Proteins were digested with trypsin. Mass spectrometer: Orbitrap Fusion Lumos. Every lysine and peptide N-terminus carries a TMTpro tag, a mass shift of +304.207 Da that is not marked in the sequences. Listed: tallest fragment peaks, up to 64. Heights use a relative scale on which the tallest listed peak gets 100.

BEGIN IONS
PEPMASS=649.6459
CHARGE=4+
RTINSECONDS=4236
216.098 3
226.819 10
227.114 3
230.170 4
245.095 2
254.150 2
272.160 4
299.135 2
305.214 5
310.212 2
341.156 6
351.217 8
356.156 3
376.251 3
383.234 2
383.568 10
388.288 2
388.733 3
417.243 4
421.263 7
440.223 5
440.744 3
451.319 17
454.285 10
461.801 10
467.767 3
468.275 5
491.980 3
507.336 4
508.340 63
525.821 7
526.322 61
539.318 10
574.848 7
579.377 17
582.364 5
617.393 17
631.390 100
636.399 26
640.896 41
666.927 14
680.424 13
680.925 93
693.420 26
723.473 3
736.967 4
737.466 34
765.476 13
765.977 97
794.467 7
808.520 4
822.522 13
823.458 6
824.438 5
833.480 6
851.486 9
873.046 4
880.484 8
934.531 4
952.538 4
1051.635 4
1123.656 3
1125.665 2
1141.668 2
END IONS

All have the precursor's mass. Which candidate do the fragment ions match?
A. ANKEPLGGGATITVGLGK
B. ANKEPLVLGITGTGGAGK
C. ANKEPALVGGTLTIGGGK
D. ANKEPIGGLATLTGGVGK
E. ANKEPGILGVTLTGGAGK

Option: B; peptide: ANKEPLVLGITGTGGAGK.

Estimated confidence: 99%
Marked peaks:
216.098  int GTG
254.150  int GIT-H2O
272.160  int GIT
305.214  whole tag
310.212  int PLV
376.251  b1+
388.733  y6-H2O++
417.243  y7-H2O++
451.319  y1+
461.801  b3++
467.767  y8-H2O++
508.340  y2+
526.322  b4++
574.848  b5++
579.377  y3+
631.390  b6++
636.399  y4+
680.925  b7++
693.420  y5+
737.466  b8++
765.977  b9++
794.467  y6+
822.522  b10++
833.480  y7-H2O+
851.486  y7+
873.046  b11++
934.531  y8-H2O+
952.538  y8+
1051.635  b4+
Likely also present: YAVGQGPM(+15.99)WVVVNAH, 3+, precursor 650.01. Ions: y2+ 227.114, y3+ 341.156, y4+ 440.223, b5+ 823.458, y7+ 824.438, b6+ 880.484